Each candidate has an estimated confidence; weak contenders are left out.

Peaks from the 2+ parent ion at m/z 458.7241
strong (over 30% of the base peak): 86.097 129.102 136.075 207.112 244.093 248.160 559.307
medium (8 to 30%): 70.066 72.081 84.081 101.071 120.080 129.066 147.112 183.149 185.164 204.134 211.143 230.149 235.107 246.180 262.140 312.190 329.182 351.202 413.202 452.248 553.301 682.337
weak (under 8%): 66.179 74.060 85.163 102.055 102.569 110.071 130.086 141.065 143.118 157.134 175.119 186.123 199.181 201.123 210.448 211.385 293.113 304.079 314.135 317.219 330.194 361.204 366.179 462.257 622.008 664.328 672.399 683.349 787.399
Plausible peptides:
#1 AYETTFGK 0.99
Molecular formula: C42H61N9O14
Monoisotopic mass: 915.4338 Da
Backbone bonds with an ion: 6 of 7
Peak annotations: 74.060 is imm. T, 84.081 is imm. K-NH3, 102.055 is imm. E, 120.080 is imm. F, 129.102 is y1-H2O, 130.086 is y1-NH3, 136.075 is imm. Y, 147.112 is y1, 186.123 is y2-H2O, 204.134 is y2, 207.112 is a2, 235.107 is b2, 351.202 is y3, 452.248 is y4, 553.301 is y5, 664.328 is y6-H2O, 682.337 is y6
Likely also present: AGDLPTVDK (2+), giving 129.066 is b2, 244.093 is b3, 262.140 is y2, 361.204 is y3, 462.257 is y4, 559.307 is y5

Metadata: This one is from Maribacter sp. MAR_2009_72. The sample: strain: MAR_2009_72 (DSM 29384); material: cells; medium: HaHa_100V with 0.3 g/L casamino acids; treatment: galactose; dose: 2 g/L; time: harvest at OD600 0.25. Peptides were produced with trypsin as the protease. MS instrument: Q Exactive HF | fragmentation: HCD.